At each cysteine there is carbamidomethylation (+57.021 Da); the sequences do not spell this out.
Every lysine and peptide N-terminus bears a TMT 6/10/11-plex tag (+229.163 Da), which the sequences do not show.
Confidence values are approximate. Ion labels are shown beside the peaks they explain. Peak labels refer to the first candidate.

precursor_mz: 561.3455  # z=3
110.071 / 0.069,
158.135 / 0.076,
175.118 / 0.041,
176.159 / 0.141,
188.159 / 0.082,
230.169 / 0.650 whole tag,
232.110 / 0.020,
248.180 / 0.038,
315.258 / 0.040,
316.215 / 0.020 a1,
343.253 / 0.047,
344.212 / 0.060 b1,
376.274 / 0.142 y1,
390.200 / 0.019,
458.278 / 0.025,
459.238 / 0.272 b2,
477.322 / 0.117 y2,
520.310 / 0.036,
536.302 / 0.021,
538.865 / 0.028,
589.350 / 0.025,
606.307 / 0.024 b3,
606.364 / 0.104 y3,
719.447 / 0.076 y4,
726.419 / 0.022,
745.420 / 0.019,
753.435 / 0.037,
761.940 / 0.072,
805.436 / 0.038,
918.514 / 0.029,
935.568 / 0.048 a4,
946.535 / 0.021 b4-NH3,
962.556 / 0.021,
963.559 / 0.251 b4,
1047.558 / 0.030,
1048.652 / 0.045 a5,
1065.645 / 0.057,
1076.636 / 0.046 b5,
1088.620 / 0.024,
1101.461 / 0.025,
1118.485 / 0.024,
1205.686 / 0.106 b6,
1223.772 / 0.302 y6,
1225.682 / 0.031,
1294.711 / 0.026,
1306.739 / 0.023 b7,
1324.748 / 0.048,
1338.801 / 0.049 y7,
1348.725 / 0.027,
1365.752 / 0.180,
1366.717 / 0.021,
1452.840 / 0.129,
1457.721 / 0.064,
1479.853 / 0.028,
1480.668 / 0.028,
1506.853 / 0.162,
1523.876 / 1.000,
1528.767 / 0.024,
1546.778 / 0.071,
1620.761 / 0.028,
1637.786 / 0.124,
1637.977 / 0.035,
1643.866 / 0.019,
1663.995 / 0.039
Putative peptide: NDFKIETK
ID confidence: probable
Also possible: nothing close
Modifications: only the fixed ones
Monoisotopic mass: 1681.0019 Da
Share of listed intensity explained: 42%
Backbone bonds with an ion: 7 of 7
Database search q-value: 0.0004
Species: Nematostella vectensis

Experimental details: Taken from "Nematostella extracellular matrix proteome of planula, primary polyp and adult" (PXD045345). Sample species: Nematostella vectensis. Recorded for this sample: material: decellularized mesoglea (extracellular matrix). Enzyme used for proteolysis: trypsin. Spectra from Q Exactive.